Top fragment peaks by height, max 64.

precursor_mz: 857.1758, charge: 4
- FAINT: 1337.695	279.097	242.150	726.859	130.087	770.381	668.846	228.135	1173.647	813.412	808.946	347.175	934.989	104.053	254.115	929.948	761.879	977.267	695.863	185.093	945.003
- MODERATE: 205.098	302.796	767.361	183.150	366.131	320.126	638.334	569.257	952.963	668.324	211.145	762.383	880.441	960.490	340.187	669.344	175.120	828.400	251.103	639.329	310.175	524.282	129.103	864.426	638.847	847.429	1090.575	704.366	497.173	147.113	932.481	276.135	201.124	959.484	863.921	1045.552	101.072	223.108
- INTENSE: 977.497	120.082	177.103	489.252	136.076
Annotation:
* 147.113 = y1
* 310.175 = y2
* 767.361 = y6
* 880.441 = y7
* 977.497 = y8
* 489.252 = y8++
* 1090.575 = y9
* 205.098 = b2
* 320.126 = b3
* 828.400 = b15++
* 863.921 = b16++
* 129.103 = y1-H2O
* 130.087 = y1-NH3
* 959.484 = y8-H2O
* 177.103 = a2
* 183.150 = internal LP-CO
* 185.093 = internal PS
* 211.145 = internal LP
* 223.108 = internal SY-CO
* 251.103 = internal SY
* 276.135 = internal FQ
* 279.097 = internal YD
* 340.187 = internal PIE
* 347.175 = internal FQA
* 366.131 = internal SYD
* 497.173 = internal MSYD
* 569.257 = internal PIEND
* 668.324 = internal PIENDV
* 101.072 = Imm-Q
* 104.053 = Imm-M
* 120.082 = Imm-F
* 136.076 = Imm-Y
* 864.426 = b16++ isotope
Rank 1: GFDPSSPVLHELTFQAMSYDLLPIENDVYK
Assignment confidence: 90%
Lower-ranked matches: none
Modifications: none; Monoisotopic mass: 3424.6537 Da; Bond coverage: 10 of 29; Observed mass: 3424.674 Da; Stretches of unproven order: G1-F2, P4-Q15, M17-L21, E25-V28

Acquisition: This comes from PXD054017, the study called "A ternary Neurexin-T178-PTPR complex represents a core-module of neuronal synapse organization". The study's record names Mus musculus and Rattus norvegicus. Protease: trypsin. Acquired with HCD fragmentation.